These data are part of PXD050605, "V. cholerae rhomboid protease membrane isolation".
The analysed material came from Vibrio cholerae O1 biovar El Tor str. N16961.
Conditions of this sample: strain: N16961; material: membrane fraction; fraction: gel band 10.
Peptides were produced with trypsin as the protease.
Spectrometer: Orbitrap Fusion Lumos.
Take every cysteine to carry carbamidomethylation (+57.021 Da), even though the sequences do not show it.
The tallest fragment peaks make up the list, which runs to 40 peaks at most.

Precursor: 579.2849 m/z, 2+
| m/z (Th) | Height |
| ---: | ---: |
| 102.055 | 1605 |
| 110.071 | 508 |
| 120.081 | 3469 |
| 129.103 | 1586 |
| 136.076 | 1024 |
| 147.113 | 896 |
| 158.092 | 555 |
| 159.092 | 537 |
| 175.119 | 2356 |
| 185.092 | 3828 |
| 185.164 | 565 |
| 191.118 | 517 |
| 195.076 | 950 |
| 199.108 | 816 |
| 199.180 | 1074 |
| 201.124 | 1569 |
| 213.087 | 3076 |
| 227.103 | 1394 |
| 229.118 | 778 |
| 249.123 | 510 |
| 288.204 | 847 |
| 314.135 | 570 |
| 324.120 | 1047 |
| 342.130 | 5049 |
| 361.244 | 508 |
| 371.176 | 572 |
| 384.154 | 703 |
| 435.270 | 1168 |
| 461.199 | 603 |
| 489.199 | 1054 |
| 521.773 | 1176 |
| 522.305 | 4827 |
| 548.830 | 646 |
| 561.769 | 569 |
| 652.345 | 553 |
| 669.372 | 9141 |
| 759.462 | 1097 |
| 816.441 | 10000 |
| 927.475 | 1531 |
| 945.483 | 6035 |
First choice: DPEFFSFLR [0.99]
Calculated monoisotopic mass: 1156.5553 Da | Intensity explained: 81% | Species: Vibrio cholerae | Measured neutral mass: 1156.555 Da | Stretches of unproven order: none
Assignments: imm(E) (102.06), imm(F) (120.08), y1-NH3 (158.09), y1 (175.12), a2 (185.09), b2-H2O (195.08), internal PE-CO (199.11), b2 (213.09), internal PE (227.10), y2 (288.20), a3 (314.14), b3-H2O (324.12), b3 (342.13), y3 (435.27), b4 (489.20), y8²⁺ (521.77), y4 (522.31), y5-NH3 (652.35), y5 (669.37), y6 (816.44), y7-H2O (927.48), y7 (945.48)